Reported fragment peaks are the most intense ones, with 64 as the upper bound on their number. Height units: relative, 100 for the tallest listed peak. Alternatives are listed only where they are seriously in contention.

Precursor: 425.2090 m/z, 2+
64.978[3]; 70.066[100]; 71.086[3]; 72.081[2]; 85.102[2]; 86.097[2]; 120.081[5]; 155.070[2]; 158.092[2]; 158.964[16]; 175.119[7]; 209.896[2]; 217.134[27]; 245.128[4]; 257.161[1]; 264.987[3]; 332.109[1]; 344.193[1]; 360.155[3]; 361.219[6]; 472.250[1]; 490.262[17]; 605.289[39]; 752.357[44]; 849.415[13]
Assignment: PFDESVR
How sure: 99%
Modifications: none; Molecular formula: C37H56N10O13; Theoretical neutral mass: 848.4028 Da; Precursor error: +0.7 ppm; Explained intensity: 89%; Bond coverage: 5 of 6; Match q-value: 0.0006; Taxon: Nitrososphaera viennensis; Neutral mass: 848.403 Da
Fragment matches:
- 70.066: imm. P
- 72.081: imm. V
- 120.081: imm. F
- 158.092: y1-17
- 175.119: y1
- 217.134: a2
- 245.128: b2
- 257.161: y2-17
- 332.109: int. DES
- 344.193: y3-17
- 360.155: b3
- 361.219: y3
- 472.250: y4-18
- 490.262: y4
- 605.289: y5
- 752.357: y6
- 849.415: precursor

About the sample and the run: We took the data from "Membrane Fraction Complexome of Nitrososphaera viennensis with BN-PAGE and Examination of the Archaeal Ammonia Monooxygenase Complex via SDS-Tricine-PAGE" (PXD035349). The sample under study is from Nitrososphaera viennensis EN76. Membrane fractions were isolated by ultracentrifugation, solubilised with DDM and separated by 3-12% BN-PAGE or 15% SDS-Tricine-PAGE. Gel bands were reduced, alkylated and digested with trypsin, chymotrypsin or GluC, then desalted on C18 StageTips. Analysis by nanoLC-MS/MS on a Q Exactive HF-X with HCD. Recorded for this sample: strain: EN76; material: membrane fraction; medium: freshwater medium with ammonium chloride and pyruvate; setting: continuous bioreactor culture; extract: n-dodecyl-beta-D-maltoside solubilised membrane proteins, gel bands. The protease here was trypsin. These are deconvoluted peaks, so an ion of higher charge, the precursor included, can appear at its 1+ m/z.